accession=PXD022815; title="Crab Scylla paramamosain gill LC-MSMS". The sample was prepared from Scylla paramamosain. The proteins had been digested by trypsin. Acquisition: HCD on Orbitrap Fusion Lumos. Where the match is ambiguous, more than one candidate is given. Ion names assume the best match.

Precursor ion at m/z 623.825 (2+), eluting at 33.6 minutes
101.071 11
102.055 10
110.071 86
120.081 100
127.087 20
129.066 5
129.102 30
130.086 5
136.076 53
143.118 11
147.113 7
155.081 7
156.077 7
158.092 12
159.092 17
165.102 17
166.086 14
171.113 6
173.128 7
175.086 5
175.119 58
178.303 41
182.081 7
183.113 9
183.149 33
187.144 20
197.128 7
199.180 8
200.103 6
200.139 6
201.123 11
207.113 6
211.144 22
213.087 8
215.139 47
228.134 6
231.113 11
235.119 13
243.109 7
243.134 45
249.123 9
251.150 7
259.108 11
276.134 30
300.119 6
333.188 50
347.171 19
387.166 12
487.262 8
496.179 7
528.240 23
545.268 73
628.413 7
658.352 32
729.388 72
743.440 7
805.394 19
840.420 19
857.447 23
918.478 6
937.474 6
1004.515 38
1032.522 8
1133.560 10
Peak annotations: 120.081 is Imm-F, 545.268 is y5, 729.388 is y7, 175.119 is y1, 333.188 is y3, 215.139 is a2, 243.134 is b2, 1004.515 is y9, 183.149 is internal-LP-CO, 658.352 is y6, 276.134 is internal-FQ, 528.240 is y5-NH3, 857.447 is y8, 211.144 is internal-LP, 347.171 is internal-FQA, 840.420 is y8-NH3, 158.092 is y1-NH3, 101.071 is Imm-Q, 102.055 is Imm-E, 1133.560 is y10, 213.087 is internal-PD, 300.119 is internal-PDS, 200.103 is internal-QA
Proposed sequence: IEFQALPDSAR
Probability: 0.99
Chemical formula: C55H87N15O18
Calculated monoisotopic mass: 1245.6354 Da
Bonds covered: 8 of 10
From protein: Laminin subunit alpha (O3P69_010835, A0AAW0TGI6)
Precursor neutral mass: 1245.635 Da
Residues the ladder does not order: P7-D8, S9-A10